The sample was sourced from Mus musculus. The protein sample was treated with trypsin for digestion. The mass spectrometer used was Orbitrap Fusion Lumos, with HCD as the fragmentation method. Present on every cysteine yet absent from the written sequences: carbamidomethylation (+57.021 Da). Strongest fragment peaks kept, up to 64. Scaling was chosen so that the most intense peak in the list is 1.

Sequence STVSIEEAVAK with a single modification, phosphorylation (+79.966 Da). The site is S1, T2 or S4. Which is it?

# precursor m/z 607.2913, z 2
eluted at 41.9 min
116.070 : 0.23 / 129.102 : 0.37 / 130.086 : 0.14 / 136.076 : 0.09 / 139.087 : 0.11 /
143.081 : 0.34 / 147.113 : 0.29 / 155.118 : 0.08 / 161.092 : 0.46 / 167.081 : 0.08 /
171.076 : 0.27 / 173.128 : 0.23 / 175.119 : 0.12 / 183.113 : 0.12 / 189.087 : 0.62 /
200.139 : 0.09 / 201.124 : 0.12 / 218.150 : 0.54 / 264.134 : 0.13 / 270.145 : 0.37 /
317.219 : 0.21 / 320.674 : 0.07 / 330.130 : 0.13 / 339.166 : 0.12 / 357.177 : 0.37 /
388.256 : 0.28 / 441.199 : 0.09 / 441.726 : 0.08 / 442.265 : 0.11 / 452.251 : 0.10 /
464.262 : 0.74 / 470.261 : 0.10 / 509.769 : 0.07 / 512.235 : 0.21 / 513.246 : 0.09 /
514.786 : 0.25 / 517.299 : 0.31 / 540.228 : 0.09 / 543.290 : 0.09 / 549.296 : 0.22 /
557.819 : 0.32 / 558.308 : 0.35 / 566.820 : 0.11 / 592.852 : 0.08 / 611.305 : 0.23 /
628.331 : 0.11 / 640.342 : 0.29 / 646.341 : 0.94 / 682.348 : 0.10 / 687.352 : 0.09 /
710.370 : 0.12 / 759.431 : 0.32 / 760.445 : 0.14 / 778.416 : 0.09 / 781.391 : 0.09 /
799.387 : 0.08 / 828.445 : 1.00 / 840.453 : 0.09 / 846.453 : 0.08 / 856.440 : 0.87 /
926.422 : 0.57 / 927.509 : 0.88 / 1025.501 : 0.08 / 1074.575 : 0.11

STVS[+79.9663]IEEAVAK, modified at S4. b2 at 189.087, y9^2+ at 513.246 and y8 at 926.422 can be explained by S4 but not by T2. Looking at b2 at 189.087, y9^2+ at 513.246 and y8 at 926.422, the match is with S4, not with S1.

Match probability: 99%
Peak assignments: [(147.113, "y1"), (218.150, "y2"), (317.219, "y3"), (388.256, "y4"), (517.299, "y5"), (646.341, "y6"), (759.431, "y7"), (926.422, "y8"), (1025.501, "y9"), (513.246, "y9^2+"), (189.087, "b2"), (129.102, "y1-18"), (130.086, "y1-17"), (200.139, "y2-18"), (201.124, "y2-17"), (628.331, "y6-18"), (828.445, "y8-98"), (927.509, "y9-98"), (464.262, "y9-98^2+"), (514.786, "y10-98^2+"), (171.076, "b2-18"), (270.145, "b3-18"), (357.177, "b4-98"), (470.261, "b5-98"), (799.387, "b8-98"), (161.092, "a2"), (558.308, "precursor-98^2+"), (330.130, "EEA internal")]